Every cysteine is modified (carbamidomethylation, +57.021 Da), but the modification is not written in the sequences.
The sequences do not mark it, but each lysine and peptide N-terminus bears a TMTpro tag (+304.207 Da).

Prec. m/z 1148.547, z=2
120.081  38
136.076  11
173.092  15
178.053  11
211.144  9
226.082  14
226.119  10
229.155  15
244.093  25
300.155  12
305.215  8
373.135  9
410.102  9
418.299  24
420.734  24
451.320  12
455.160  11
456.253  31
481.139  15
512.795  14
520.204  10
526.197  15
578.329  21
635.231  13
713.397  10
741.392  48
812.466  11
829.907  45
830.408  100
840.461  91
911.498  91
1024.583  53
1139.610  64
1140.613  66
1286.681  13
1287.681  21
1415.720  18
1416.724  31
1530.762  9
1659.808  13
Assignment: LCYVALDFENEMATAASS (99%)
Modifications: only the fixed ones | Elemental formula: C93[13C]7H155N21[15N]2O34S2 | Share of listed intensity explained: 64% | Bond coverage: 9 of 17 | Neutral mass: 2295.079 Da | Order not shown by the fragments: N10-S18
Peak identities:
120.081  38 "imm F"
136.076  11 "imm Y"
173.092  15 "int(AT)"
178.053  11 "unassigned"
211.144  9 "unassigned"
226.082  14 "int(EN-H2O)"
226.119  10 "unassigned"
229.155  15 "unassigned"
244.093  25 "int(EN)"
300.155  12 "int(ALD)"
305.215  8 "intact tag"
373.135  9 "int(ENE)"
410.102  9 "unassigned"
418.299  24 "b1"
420.734  24 "unassigned"
451.320  12 "unassigned"
455.160  11 "unassigned"
456.253  31 "unassigned"
481.139  15 "unassigned"
512.795  14 "unassigned"
520.204  10 "int(FENE)"
526.197  15 "unassigned"
578.329  21 "b2"
635.231  13 "unassigned"
713.397  10 "a3"
741.392  48 "b3"
812.466  11 "a4"
829.907  45 "unassigned"
830.408  100 "unassigned"
840.461  91 "b4"
911.498  91 "b5"
1024.583  53 "b6"
1139.610  64 "b7"
1140.613  66 "b7 iso1"
1286.681  13 "b8"
1287.681  21 "unassigned"
1415.720  18 "b9"
1416.724  31 "b9 iso1"
1530.762  9 "unassigned"
1659.808  13 "unassigned"

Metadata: Species listed for the study: Acyrthosiphon pisum and Mus musculus. Sample details: material: tissue membrane protein fraction (pooled TMT mix of six tissues); tmt channels: kidney, heart, brain, liver, brown adipose tissue, white adipose tissue (2 replicates each), tissue mixture; extract: SDC-ACE enriched de-palmitoylated peptides; method: TMTpro labelling, high pH RP fractionation, Orbitrap Exploris 480, HCD; fraction: high pH fraction 04. The peptides result from digestion with trypsin. For these spectra the fragmentation method was HCD.